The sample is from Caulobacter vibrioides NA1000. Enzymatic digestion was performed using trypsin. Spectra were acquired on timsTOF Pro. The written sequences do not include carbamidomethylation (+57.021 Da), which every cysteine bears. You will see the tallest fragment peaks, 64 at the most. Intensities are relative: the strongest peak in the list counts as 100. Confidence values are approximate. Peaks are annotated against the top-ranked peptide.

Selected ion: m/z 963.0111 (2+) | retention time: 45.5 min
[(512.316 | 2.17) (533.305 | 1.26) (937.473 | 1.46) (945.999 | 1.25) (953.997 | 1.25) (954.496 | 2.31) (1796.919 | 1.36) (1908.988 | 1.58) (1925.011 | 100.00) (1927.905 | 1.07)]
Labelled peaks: 533.305 -> y5 | 937.473 -> y8 +QEF | 1796.919 -> y16 | 512.316 -> b5 | 953.997 -> p-18^2+ | 954.496 -> p-17^2+ | 1925.011 -> p
Call: KQGVVESFLQEFSLGTR
P(correct): 0.90
Close rivals: none in contention
PTMs: none; Chemical formula: C86H137N23O27; Matched intensity: 97%; Source protein: Bifunctional protein PutA (putA, A0A0H3C5Q1); Location: 53-69; Organism: Caulobacter vibrioides